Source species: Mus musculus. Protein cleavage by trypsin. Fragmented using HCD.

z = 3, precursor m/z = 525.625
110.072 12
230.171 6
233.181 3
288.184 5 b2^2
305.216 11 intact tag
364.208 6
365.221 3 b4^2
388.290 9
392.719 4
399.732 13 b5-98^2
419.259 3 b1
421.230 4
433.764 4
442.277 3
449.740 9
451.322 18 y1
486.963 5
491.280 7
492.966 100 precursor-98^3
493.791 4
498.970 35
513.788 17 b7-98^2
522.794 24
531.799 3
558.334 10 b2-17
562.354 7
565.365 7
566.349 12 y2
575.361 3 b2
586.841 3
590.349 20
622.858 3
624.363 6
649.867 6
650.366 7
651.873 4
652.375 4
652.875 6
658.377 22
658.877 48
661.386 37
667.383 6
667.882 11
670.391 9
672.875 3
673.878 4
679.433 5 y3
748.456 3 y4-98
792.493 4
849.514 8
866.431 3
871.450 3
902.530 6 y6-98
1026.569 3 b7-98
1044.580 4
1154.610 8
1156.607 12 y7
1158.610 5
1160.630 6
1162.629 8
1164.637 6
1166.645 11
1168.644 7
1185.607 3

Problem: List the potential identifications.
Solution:
1. (+304.21)-NRPGS(+79.97)LDK(+304.21) - high, 99%

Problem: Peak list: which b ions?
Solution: b1, b2 and b4.

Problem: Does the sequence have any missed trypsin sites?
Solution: The peptide contains none.